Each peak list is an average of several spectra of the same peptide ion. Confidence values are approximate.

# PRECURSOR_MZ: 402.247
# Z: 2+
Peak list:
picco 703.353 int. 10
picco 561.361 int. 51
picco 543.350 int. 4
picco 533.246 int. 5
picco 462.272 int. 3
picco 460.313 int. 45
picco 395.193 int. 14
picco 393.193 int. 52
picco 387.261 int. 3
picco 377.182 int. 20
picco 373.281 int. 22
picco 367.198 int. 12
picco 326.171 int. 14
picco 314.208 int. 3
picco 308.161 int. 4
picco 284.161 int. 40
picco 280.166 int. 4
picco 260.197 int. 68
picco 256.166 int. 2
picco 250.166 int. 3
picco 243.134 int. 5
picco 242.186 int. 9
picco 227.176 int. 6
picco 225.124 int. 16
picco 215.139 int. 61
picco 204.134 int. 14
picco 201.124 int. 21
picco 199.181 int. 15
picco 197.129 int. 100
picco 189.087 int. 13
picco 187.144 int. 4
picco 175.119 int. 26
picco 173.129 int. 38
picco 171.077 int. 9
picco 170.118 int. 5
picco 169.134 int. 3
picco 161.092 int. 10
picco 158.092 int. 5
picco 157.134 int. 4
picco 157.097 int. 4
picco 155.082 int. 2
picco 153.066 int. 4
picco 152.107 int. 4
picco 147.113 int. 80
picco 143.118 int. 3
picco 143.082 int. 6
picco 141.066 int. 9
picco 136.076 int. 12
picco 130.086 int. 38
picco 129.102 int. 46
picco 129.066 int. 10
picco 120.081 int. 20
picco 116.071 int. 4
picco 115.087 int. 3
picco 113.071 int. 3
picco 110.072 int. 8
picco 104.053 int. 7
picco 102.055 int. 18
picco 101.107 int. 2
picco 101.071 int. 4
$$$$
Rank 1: ELTSLLK (confident)
Mods: none
Molecular formula: C36H66N8O12
Calculated monoisotopic mass: 802.4800 Da
Bonds covered: 5 of 6
Protein: Transcriptional regulatory protein CpxR (cpxR, P0AE88)
Organism: Escherichia coli
Ion assignments: 147.113 [y1 +K], 260.197 [y2 +L], 373.281 [y3 +L], 460.313 [y4 +S], 561.361 [y5 +T], 243.134 [b2 +EL], 129.102 [y1-H2O], 130.086 [y1-NH3], 242.186 [y2-H2O], 543.350 [y5-H2O], 225.124 [b2-H2O], 326.171 [b3-H2O], 102.055 [a1], 215.139 [a2], 161.092 [internal-TS-CO], 171.077 [internal-TS-H2O], 173.129 [internal-SL-CO], 189.087 [internal-TS], 199.181 [internal-LL-CO], 201.124 [internal-SL], 227.176 [internal-LL], 314.208 [internal-SLL], 101.107 [K immonium]

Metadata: Sampled organism(s): Escherichia coli. Which fragmentation method? HCD.